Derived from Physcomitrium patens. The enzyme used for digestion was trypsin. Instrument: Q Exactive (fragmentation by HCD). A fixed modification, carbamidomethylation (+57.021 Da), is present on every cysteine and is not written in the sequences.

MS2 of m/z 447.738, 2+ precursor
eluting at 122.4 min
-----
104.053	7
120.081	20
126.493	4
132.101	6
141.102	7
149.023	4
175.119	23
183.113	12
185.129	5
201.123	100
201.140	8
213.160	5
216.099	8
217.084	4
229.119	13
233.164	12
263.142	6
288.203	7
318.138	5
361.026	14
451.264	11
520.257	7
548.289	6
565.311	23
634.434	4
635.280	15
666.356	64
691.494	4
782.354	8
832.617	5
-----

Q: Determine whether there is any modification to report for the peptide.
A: No modification to report.

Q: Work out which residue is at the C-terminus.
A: The residue is arginine (R).

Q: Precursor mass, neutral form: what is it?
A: Evaluating 2 × (m/z − 1.00728) gives 893.461 Da.

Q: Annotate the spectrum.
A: y1 at 175.119; a2 at 201.123; int(TN) at 216.099; b2 at 229.119; y2 at 288.203; y3 at 451.264; y4-NH3 at 548.289; y4 at 565.311; y5 at 666.356

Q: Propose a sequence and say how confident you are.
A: {"DLTNYLR": 0.99}

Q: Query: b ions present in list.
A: b2.

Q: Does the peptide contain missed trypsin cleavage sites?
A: The peptide contains none.

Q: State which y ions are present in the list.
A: y1, y2, y3, y4 and y5.

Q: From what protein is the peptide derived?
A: Uncharacterized protein (LOC112285932, A0A2K1K6D3), residues 716 to 722 (shared; other genes: 1).